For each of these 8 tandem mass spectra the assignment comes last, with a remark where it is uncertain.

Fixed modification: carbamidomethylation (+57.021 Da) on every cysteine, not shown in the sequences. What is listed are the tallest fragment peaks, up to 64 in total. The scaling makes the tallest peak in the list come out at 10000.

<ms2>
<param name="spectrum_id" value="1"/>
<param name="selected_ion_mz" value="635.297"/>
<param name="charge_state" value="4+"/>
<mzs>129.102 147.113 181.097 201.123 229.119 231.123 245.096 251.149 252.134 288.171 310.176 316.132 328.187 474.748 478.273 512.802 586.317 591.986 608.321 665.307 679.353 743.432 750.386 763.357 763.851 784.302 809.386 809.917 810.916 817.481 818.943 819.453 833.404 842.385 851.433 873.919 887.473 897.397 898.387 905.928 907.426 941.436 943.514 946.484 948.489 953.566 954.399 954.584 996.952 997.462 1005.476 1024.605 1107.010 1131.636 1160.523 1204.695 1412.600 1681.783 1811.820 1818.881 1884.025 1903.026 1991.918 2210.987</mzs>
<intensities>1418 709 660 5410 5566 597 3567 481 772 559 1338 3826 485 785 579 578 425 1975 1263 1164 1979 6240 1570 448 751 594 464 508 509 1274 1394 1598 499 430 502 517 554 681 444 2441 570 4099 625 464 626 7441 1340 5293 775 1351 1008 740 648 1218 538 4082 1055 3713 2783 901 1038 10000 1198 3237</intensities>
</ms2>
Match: VEVSNQAEGVLHDTETKM[Oxidation]DEYK - firm
Residues whose order the peaks leave open: V1-E2, S4-N5, G9-V10, H12-D13, T14-E20
What each peak is: b(2) at 229.119, a(2) at 201.123, y(16)++ at 941.436, y(14) at 1681.783, y(19) at 2210.987, y(15)++ at 905.928, y(1)-H2O at 129.102, y(17)-NH3++ 13C at 997.462, y(2) at 310.176, y(17)-H2O at 1991.918, y(11) at 1412.600, y(17)++ at 1005.476, y(17)-NH3++ at 996.952, y(1) at 147.113, b(9)-NH3 at 897.397, y(9) at 1160.523, y(15)-CH4SO++ at 873.919, b(3) at 328.187, y(12)++ at 763.357

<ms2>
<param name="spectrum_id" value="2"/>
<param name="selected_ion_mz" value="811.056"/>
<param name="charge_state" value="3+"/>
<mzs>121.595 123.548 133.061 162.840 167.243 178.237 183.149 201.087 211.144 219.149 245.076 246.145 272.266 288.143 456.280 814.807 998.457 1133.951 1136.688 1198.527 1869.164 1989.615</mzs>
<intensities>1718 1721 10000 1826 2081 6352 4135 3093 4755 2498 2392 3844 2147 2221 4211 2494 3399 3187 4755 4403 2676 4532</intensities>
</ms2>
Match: AEPPPSEFVDEAETTEFVPIIN - tentative
What each peak is: y(1) at 133.061, b(11) at 1198.527, y(4) at 456.280, y(2) at 246.145, b(2) at 201.087

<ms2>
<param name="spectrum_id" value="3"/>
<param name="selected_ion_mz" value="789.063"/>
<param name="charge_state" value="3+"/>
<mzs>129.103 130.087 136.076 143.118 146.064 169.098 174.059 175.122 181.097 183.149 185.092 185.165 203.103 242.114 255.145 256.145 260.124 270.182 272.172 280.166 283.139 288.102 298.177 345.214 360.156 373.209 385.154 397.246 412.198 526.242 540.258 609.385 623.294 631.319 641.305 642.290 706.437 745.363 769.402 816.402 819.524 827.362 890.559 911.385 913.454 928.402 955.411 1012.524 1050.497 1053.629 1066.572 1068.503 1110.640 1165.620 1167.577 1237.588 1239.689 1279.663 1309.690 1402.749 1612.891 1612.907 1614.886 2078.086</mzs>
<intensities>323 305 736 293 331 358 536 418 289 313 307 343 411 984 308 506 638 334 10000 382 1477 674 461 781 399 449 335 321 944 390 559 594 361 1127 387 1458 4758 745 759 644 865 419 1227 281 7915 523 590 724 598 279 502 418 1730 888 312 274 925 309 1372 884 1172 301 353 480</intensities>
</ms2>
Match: [Acetyl]-MNPWQQTKPTVVPANPFDPR - firm
Residues whose order the peaks leave open: W4-T7, P9-V11, P16-D18
What each peak is: y(2) at 272.172, y(8) at 913.454, int PAN at 283.139, int PANPFD at 642.290, y(12) at 1309.690, y(5) at 631.319, int PWQ at 412.198, int PWQQTK at 769.402, y(6) at 745.363, y(9) at 1012.524, b(2) at 288.102, y(7) at 816.402, int PWQQ at 540.258, b(1) at 174.059, b(7) at 928.402, y(18) at 2078.086, int PTV at 298.177, y(1) at 175.122, int PFD at 360.156, int NPWQ at 526.242, int PWQQT at 641.305, int PTV-H2O at 280.166, int PA at 169.098, b(3) at 385.154, a(1) at 146.064, int PTVV at 397.246, y(2)-NH3 at 255.145

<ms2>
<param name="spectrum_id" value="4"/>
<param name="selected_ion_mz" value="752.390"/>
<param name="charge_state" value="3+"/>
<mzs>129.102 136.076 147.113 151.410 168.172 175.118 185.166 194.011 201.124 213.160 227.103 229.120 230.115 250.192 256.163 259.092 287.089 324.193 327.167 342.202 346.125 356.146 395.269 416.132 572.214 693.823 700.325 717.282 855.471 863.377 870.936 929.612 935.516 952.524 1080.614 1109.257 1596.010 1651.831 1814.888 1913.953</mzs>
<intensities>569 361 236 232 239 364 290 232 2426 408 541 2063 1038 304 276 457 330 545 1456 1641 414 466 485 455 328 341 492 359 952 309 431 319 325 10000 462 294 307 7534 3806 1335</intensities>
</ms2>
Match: EVIVYPEESEKPPLGEGLNR - good
Protein: Nuclear pore complex protein Nup98-Nup96 (LOC113508908, A0A7E5X573); Residues whose order the peaks leave open: E1-V2, P6-E10, P13-N19
What each peak is: y(9) at 952.524, y(15) at 1651.831, y(16) at 1814.888, a(2) at 201.124, b(2) at 229.120, b(3) at 342.202, y(17) at 1913.953, y(8) at 855.471, b(3)-H2O at 324.193, int PE at 227.103, int PEE at 356.146, y(10) at 1080.614, int EE at 259.092, int EES at 346.125, int VI at 213.160, y(1) at 175.118, Y immonium at 136.076, int VI-CO at 185.166

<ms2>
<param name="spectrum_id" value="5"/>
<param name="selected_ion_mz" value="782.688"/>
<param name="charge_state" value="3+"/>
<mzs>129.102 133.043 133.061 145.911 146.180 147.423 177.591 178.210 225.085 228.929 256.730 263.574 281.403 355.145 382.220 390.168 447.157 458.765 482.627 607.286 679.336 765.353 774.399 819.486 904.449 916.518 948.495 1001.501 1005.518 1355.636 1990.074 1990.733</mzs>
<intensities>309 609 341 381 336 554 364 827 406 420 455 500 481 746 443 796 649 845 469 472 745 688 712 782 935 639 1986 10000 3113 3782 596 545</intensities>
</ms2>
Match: DQPYEVVCPPCPPSINSSSGR - tentative
What each peak is: y(10) at 1001.501, y(13) at 1355.636, y(9) at 904.449, int PYE at 390.168, int CPP at 355.145, C(cam) immonium at 133.043, y(6) at 607.286

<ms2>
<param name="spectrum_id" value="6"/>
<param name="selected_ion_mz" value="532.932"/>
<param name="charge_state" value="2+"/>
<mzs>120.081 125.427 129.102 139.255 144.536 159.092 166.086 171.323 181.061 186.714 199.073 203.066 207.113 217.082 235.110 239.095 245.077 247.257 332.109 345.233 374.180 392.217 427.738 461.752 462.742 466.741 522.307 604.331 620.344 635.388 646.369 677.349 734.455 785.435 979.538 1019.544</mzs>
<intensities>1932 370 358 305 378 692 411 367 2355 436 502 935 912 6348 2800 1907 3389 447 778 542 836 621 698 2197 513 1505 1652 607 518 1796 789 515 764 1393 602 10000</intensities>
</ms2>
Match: no reliable match

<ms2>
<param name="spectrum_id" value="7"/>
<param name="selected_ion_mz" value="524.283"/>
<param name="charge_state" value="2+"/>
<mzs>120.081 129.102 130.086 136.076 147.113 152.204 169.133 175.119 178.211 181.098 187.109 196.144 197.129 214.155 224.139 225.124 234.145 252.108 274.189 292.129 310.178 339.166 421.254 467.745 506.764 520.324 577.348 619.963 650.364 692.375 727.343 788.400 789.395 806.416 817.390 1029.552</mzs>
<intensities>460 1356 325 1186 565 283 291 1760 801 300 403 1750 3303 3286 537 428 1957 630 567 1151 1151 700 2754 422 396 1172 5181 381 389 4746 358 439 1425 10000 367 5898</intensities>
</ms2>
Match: no reliable match

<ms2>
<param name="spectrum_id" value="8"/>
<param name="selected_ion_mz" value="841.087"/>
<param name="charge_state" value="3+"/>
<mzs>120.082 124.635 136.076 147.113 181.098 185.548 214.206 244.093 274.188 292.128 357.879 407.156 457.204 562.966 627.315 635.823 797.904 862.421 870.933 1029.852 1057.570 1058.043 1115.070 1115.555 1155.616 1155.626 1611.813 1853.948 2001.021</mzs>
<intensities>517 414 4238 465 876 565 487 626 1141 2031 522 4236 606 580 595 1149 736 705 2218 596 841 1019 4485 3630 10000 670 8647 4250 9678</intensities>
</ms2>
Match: not identified

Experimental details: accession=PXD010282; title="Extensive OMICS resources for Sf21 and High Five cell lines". Species listed for the study: Spodoptera frugiperda and Trichoplusia ni. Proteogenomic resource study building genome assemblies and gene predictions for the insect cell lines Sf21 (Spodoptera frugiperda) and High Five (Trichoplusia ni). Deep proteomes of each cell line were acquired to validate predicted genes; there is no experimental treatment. Protease used: trypsin. Peaks come from MaxQuant's processed lists, in which most multiply charged fragments are given as 1+.